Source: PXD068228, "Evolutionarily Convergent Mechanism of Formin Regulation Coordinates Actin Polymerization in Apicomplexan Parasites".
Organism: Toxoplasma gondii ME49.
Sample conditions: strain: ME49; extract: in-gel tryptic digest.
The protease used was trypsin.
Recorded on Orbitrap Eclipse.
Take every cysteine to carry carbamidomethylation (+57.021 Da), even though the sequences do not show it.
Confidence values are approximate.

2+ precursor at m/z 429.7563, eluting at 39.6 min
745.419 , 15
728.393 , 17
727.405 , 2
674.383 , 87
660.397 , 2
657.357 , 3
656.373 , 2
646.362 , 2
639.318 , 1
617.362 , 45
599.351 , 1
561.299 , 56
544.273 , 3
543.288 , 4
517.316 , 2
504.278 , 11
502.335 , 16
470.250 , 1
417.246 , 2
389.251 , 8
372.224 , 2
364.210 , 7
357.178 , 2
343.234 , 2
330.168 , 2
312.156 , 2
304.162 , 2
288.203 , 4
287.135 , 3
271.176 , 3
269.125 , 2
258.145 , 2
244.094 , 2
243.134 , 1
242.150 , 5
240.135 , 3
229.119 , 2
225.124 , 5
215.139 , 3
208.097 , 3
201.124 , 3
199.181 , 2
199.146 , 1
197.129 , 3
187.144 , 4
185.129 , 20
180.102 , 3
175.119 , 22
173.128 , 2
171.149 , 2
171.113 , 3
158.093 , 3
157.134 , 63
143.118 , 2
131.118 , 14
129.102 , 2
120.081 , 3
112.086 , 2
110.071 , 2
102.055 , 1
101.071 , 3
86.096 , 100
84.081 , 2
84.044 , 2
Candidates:
#1 AILGSIER (95%)
Elemental formula: C37H67N11O12
Calculated mass: 857.4971 Da
Explained intensity: 69%
Cleavages seen: 6 of 7
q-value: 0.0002
Protein's organism: Toxoplasma gondii
Observed mass: 857.498 Da
Order not fixed by the main ion series: A1-I2
Explained peaks:
L/I immonium	86.096
y6	674.383
a2	157.134
y5	561.299
y1	175.119
b2	185.129
y4	504.278
internal-IE-18	225.124
y5-18	543.288
y2-17	287.135
y1-17	158.093
internal-LG	171.113
internal-IE-28	215.139
internal-SI	201.124
y5-17	544.273
y6-17	657.357
internal-LGS-18	240.135
E-18 immonium	84.044
internal-LGS	258.145
y3	417.246
y6-18	656.373
y2	304.162
internal-SIE-18	312.156
internal-SIE	330.168
R-17 immonium	112.086
internal-LG-28	143.118
internal-SI-28	173.128
E immonium	102.055
internal-IE	243.134